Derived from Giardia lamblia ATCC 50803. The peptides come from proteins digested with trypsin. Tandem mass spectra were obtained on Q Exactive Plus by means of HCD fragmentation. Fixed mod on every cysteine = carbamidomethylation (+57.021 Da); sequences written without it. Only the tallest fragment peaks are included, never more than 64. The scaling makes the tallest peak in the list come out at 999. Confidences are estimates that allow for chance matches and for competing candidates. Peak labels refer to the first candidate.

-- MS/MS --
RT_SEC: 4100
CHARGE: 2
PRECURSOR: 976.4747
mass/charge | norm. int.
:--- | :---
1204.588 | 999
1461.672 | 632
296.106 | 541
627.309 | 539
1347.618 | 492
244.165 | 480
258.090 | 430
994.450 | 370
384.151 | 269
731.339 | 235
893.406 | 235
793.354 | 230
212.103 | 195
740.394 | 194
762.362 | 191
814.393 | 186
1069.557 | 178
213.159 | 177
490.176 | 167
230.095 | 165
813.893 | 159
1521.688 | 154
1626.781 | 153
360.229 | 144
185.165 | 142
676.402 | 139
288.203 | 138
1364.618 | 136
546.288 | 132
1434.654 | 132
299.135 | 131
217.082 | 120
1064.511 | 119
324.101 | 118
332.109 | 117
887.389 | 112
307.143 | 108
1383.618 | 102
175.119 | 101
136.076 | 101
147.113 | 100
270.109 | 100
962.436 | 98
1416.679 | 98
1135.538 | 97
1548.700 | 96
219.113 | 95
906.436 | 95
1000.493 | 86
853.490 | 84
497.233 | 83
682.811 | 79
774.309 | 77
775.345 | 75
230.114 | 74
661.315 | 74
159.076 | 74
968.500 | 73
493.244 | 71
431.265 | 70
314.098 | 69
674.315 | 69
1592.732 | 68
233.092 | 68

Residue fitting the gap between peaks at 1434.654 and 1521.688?
Gap 87.034: serine (S), residue mass 87.032.

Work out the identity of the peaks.
y1 +K 147.113
y2 +C 307.143
y4 +SV 493.244
y7 +GQD 793.354
y8 +I 906.436
y10 +SA 1064.511
y11 +A 1135.538
y13 +PD 1347.618
y13^2 674.315
y14 +S 1434.654
y15 +S 1521.688
y16 +A 1592.732
b2 +LV 213.159
b3 +F 360.229
b4 +A 431.265
y7-18 775.345
a2 185.165
ASA-18 internal 212.103
ASA internal 230.114

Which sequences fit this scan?
LVFASSPDASAIGQDSVCK (prob. 99%)

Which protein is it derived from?
High cysteine membrane protein (GL50803_0017476, A8BFC1, Giardia intestinalis), residues 1034 to 1052.

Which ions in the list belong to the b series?
b2, b3 and b4.

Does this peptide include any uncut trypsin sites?
Missed cleavages: none.